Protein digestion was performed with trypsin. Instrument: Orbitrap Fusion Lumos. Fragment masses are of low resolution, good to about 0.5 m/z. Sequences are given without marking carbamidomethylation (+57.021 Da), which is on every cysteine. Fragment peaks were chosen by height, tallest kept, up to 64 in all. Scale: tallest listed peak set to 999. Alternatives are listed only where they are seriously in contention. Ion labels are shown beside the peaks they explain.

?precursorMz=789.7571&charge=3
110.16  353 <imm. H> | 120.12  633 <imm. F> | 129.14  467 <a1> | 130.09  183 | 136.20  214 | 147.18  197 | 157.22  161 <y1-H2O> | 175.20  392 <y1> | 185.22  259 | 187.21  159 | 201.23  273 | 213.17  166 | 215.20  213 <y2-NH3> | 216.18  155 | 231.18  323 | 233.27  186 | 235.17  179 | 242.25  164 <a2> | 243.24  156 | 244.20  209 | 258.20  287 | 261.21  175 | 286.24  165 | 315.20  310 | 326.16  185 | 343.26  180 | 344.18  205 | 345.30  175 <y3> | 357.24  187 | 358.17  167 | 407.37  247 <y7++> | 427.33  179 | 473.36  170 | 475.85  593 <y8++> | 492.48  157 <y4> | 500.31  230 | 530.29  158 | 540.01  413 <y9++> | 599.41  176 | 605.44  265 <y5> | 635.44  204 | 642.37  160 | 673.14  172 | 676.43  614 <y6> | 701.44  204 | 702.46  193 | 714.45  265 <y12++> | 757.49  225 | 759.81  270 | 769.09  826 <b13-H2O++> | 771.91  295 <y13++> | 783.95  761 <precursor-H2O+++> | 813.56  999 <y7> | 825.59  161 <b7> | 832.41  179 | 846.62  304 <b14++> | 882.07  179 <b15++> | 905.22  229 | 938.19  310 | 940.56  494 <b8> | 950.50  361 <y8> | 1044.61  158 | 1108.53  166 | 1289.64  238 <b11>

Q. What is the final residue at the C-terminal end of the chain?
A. Arginine, i.e. R.

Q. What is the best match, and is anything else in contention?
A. RIELLAEDFSDKHHALFLGR [0.99]